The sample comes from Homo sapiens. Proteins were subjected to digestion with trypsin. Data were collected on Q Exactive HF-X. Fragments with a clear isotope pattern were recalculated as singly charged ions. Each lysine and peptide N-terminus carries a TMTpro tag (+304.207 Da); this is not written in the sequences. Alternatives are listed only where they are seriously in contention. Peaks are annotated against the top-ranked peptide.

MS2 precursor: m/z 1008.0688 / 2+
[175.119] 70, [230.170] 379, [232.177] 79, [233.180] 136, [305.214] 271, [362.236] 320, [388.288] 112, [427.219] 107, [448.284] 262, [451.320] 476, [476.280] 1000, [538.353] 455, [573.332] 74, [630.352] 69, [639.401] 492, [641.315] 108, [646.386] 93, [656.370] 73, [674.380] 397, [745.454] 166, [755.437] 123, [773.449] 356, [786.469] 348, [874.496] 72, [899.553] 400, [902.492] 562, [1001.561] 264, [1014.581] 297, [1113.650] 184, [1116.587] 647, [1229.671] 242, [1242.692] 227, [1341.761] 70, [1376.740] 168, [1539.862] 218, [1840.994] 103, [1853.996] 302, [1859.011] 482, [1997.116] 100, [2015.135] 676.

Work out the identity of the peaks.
{"y1": 451.320, "y2": 538.353, "y3": 639.401, "y4": 786.469, "y5": 899.553, "y6": 1014.581, "y7": 1113.650, "y8": 1242.692, "y9": 1341.761, "y11": 1539.862, "b1": 362.236, "b2": 476.280, "b3": 573.332, "b4": 674.380, "b5": 773.449, "b6": 902.492, "b7": 1001.561, "b8": 1116.587, "b9": 1229.671, "b10": 1376.740, "b4-H2O": 656.370, "b5-H2O": 755.437, "a2": 448.284, "a4": 646.386, "a5": 745.454, "a6": 874.496, "p": 2015.135, "internal PTVE": 427.219, "internal PTVEVD": 641.315, "intact tag": 305.214}

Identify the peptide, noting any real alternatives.
GNPTVEVDLFTSK, probability 0.99